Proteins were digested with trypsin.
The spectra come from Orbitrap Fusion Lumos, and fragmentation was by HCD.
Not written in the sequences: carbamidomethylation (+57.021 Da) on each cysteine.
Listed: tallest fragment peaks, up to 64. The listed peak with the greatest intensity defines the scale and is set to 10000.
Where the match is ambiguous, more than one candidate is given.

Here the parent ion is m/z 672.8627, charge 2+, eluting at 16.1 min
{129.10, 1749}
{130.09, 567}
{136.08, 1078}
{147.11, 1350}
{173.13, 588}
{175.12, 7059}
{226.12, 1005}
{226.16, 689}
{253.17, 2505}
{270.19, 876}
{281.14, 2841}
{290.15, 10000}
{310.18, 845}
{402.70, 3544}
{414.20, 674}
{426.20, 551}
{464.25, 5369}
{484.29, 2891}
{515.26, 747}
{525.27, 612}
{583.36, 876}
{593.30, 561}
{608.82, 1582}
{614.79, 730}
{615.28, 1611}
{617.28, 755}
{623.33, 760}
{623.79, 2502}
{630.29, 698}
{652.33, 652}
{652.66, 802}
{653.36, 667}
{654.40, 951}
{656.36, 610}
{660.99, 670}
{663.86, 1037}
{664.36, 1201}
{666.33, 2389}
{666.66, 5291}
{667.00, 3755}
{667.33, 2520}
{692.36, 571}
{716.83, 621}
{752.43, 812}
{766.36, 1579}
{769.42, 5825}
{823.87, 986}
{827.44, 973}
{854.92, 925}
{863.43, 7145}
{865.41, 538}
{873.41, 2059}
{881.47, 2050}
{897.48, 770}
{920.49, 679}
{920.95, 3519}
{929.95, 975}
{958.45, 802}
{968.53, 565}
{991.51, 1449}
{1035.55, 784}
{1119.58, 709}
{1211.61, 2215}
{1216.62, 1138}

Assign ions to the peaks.
y1 147.11; y2 310.18; y4 464.25; y5 593.30; y6 692.36; y9 991.51; y10 1119.58; y11 1216.62; y11^2 608.82; b2 226.16; b6 653.36; b7 752.43; b8 881.47; b10 1035.55; y1-18 129.10; y1-17 130.09; prec-18^2 663.86; internal-PQAE 426.20; internal-PQAEV 525.27; imm. Y 136.08

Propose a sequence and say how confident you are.
KPQAEVVEPGYK (0.99)

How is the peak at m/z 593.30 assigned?
At m/z 593.30: y5, corresponding to the last 5 residues (EPGYK), charge 1+.

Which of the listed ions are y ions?
y1, y2, y4, y5, y6, y9, y10 and y11.

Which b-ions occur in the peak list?
b2, b6, b7, b8 and b10.